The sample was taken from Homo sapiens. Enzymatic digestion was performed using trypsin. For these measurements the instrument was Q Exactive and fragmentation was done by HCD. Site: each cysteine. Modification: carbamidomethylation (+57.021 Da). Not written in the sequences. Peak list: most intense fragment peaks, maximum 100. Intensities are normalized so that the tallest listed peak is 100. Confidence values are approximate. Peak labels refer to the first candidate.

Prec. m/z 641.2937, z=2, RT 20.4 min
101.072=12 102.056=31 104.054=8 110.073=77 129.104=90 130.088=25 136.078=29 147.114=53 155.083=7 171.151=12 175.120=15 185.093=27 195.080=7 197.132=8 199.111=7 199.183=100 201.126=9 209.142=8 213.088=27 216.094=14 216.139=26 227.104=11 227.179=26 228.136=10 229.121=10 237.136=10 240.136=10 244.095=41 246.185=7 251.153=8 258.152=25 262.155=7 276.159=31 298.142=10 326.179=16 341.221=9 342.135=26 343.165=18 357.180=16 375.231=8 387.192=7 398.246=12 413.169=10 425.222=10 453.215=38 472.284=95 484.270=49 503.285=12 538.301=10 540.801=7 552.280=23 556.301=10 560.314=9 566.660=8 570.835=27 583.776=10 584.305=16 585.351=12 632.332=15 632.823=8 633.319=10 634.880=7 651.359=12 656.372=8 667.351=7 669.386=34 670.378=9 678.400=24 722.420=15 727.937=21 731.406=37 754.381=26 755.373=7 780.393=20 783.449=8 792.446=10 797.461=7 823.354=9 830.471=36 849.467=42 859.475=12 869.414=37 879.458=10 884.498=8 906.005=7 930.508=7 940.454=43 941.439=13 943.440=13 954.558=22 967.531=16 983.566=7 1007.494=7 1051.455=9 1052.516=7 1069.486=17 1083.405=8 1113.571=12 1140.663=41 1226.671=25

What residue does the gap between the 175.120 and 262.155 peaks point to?
A residue mass of 87.032, that of serine (S), matches the observed gap of 87.035.

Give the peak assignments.
175.120 is y1 | 262.155 is y2 | 375.231 is y3 | 538.301 is y4 | 667.351 is y5 | 754.381 is y6 | 869.414 is y7 | 940.454 is y8 | 1069.486 is y9 | 583.776 is y10 2+ | 213.088 is b2 | 342.135 is b3 | 413.169 is b4 | 1051.455 is y9-H2O | 195.080 is b2-H2O | 185.093 is a2 | 102.056 is imm E | 136.078 is imm Y

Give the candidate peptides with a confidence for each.
#1 DPEADSEYLSR (confidence 99%)

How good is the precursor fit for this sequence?
The calculated value is m/z 641.2833, and the resulting error is +16.2 ppm.